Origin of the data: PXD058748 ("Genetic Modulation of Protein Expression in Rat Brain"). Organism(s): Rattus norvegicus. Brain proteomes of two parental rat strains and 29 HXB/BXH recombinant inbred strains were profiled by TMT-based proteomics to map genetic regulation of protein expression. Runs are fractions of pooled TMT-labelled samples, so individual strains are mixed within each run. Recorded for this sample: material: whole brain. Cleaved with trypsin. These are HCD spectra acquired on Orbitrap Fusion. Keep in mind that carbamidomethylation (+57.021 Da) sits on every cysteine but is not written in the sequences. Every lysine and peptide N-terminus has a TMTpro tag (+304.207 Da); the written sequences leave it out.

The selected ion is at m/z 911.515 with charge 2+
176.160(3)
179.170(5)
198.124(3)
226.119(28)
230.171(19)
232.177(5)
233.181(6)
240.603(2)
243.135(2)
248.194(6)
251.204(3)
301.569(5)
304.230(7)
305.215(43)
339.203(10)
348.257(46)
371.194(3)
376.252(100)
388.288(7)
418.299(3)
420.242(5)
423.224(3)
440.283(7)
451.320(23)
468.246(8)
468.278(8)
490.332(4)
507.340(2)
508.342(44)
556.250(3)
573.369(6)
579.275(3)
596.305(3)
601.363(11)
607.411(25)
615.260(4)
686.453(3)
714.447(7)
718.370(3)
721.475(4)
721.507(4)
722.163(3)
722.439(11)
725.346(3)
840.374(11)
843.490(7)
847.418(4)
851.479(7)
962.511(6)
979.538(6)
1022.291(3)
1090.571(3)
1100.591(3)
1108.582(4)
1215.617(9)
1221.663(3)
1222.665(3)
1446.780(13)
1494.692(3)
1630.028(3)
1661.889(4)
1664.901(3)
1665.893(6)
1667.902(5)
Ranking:
1. APQLEQEDVGK, high, 99%
PTMs: only the fixed ones
Formula: C67[13C]14H134N16[15N]4O26
Matched intensity: 73%
Source protein: TATA element modulatory factor 1 (Tmf1, A0A0G2JZ48)
Species: Rattus norvegicus
Precursor neutral mass: 1821.015 Da
Residues whose order the peaks leave open: P2-Q3
Marked peaks:
| m/z | ion |
|---|---|
| 376.252 | b1 |
| 348.257 | a1 |
| 508.342 | y2 |
| 305.215 | intact tag |
| 226.119 | int. PQ |
| 607.411 | y3 |
| 451.320 | y1 |
| 1446.780 | y10 |
| 601.363 | b3 |
| 722.439 | y4 |
| 339.203 | int. PQL |
| 1215.617 | b8 |
| 468.246 | int. PQLE |
| 714.447 | b4 |
| 843.490 | b5 |
| 851.479 | y5 |
| 979.538 | y6 |
| 962.511 | y6-NH3 |
| 573.369 | a3 |
| 1108.582 | y7 |
| 490.332 | y2-H2O |
| 596.305 | int. PQLEQ |
| 686.453 | a4 |
| 1100.591 | b7 |
| 1222.665 | y8 isotope |
| 1221.663 | y8 |
| 1090.571 | y7-H2O |
| 198.124 | int. PQ-CO |
| 371.194 | int. QLE |
| 725.346 | int. PQLEQE |
| 243.135 | int. LE |